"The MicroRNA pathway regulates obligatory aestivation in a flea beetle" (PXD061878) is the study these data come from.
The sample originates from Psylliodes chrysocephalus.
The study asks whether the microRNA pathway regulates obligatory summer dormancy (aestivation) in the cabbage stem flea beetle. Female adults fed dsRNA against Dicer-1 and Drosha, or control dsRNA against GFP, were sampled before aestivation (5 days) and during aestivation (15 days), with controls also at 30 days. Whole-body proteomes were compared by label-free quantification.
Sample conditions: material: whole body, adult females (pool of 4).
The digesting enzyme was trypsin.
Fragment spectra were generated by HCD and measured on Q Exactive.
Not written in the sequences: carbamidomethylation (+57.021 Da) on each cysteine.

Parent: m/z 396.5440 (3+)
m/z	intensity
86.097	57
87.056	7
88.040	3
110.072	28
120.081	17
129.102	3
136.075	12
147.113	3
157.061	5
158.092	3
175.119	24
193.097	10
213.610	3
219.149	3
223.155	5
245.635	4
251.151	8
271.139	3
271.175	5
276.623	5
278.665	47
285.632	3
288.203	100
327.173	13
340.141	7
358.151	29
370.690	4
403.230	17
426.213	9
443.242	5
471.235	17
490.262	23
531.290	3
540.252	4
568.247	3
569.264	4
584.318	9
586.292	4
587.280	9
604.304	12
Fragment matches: [(175.119, "y1 +R"), (288.203, "y2 +L"), (403.230, "y3 +D"), (490.262, "y4 +S"), (245.635, "y4^2"), (604.304, "y5 +N"), (358.151, "b3 +GYH"), (471.235, "b4 +L"), (584.318, "b5 +L"), (158.092, "y1-NH3"), (271.175, "y2-NH3"), (586.292, "y5-H2O"), (587.280, "y5-NH3"), (340.141, "b3-H2O"), (193.097, "a2"), (443.242, "a4"), (223.155, "int HL-CO"), (251.151, "int HL"), (86.097, "immonium L/I"), (87.056, "immonium N"), (88.040, "immonium D"), (110.072, "immonium H"), (136.075, "immonium Y")]
Proposed sequence: GYHLLNSDLR - very strong
Modifications: none; Explained intensity: 75%; Cleavages seen: 7 of 9; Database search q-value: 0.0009; Taxon: Psylliodes chrysocephalus; Precursor neutral mass: 1186.610 Da; Residues whose order the peaks leave open: G1-H3